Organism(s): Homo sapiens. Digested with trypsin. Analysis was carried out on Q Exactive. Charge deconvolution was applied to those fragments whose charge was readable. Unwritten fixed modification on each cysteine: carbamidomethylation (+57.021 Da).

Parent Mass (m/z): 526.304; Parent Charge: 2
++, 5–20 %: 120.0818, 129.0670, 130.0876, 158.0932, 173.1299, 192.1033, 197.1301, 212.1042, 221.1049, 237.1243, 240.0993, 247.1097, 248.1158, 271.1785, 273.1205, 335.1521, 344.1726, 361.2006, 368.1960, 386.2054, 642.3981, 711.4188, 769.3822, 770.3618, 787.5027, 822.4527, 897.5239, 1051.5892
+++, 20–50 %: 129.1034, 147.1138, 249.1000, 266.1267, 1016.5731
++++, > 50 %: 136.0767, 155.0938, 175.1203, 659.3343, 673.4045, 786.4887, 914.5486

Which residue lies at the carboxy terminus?
R, that is, arginine.

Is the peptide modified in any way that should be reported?
No modification to report.

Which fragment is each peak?
158.0932 (y(1)-NH3); 175.1203 (y(1)); 248.1158 (b(2)-H2O); 249.1000 (b(2)-NH3); 266.1267 (b(2)); 271.1785 (y(2)-NH3); 273.1205 (internal-GNT); 361.2006 (b(3)-H2O); 386.2054 (internal-IGNT); 673.4045 (y(6)); 786.4887 (y(7)); 897.5239 (y(8)-NH3); 914.5486 (y(8))

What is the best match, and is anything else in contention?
{"HQIGNTLIR": 0.99}